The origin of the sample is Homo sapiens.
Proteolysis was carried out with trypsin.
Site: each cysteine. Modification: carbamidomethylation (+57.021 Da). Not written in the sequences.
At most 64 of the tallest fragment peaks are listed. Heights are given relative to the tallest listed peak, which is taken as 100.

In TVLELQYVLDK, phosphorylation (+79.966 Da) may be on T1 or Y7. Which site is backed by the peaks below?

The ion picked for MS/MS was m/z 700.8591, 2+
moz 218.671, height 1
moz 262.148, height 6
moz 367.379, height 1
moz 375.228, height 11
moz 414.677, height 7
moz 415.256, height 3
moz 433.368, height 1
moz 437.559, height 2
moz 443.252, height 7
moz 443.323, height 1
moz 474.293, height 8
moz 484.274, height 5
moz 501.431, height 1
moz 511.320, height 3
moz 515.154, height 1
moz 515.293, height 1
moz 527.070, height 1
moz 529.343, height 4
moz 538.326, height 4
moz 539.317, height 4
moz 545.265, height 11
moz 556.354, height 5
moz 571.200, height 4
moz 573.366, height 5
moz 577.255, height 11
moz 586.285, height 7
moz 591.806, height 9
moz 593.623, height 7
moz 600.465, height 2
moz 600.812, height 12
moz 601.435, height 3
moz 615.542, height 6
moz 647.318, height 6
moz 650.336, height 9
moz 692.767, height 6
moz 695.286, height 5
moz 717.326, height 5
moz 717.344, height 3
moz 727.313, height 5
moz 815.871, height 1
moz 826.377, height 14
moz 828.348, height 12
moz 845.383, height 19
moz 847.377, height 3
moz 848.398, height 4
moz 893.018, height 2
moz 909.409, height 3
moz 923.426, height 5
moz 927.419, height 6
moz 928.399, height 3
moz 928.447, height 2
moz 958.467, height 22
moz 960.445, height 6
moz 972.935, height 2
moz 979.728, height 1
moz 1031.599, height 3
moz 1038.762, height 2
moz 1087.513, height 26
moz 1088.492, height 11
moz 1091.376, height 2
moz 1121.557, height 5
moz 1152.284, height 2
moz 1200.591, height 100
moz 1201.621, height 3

Judged by y7 at 958.467, y8 at 1087.513 and y9 at 1200.591, the fit is to Y7 and not to T1. The position is Y7, as in TVLELQY[Phospho]VLDK.

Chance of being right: 99%
Marked peaks: 375.228: y3, 414.677: y6-NH3^2, 415.256: a4, 443.252: b4, 474.293: y4, 538.326: b5-H2O, 650.336: y10^2, 717.326: y5, 828.348: y6-NH3, 845.383: y6, 909.409: b7-H2O, 927.419: b7, 958.467: y7, 1087.513: y8, 1121.557: b9-H2O, 1200.591: y9